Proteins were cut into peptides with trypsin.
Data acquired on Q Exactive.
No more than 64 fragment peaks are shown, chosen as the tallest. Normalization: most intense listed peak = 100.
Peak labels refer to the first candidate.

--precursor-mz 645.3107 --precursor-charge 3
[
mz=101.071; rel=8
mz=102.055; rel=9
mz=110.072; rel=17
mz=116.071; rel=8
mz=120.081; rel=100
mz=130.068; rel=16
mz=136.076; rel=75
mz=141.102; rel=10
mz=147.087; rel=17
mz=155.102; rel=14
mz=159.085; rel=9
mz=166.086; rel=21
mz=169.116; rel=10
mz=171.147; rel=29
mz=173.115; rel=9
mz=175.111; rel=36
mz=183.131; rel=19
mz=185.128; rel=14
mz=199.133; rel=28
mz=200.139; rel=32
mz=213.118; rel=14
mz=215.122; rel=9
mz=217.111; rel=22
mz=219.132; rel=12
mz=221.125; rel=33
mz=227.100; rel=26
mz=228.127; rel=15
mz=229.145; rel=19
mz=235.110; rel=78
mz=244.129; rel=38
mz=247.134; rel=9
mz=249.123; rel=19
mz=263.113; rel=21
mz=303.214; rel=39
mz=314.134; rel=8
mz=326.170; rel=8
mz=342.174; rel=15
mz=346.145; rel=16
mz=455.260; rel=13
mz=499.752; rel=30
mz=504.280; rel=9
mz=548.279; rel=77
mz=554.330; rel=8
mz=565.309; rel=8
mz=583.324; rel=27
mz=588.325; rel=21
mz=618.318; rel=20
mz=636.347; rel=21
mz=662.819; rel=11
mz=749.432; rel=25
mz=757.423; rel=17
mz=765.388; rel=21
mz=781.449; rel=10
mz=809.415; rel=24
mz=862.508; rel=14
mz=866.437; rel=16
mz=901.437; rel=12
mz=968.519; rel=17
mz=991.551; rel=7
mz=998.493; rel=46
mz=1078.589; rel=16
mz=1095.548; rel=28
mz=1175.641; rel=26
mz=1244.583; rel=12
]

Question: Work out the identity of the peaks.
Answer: 303.214 [y2], 565.309 [y4], 636.347 [y5], 749.432 [y6], 862.508 [y7], 991.551 [y8], 1078.589 [y9], 1175.641 [y10], 588.325 [y10++], 662.819 [y11++], 548.279 [y4-NH3], 901.437 [y15-NH3++], 235.110 [a2], 314.134 [PSE internal], 102.055 [E immonium], 120.081 [F immonium]

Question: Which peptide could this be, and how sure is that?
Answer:
1. DFTFVC(+45.99)PSEIIAFDKR	0.99

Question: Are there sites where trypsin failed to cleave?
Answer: The enzyme failed to cut after K15, giving a count of 1.

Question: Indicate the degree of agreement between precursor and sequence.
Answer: m/z (calc) = 645.3111; error = -0.6 ppm.

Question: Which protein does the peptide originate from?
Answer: 26 kDa antigen (CHQ01_06000, A0A5T2BMU8), residues 44 to 59 (shared; other genes: 6).

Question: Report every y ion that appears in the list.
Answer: y2, y4, y5, y6, y7, y8, y9, y10 and y11.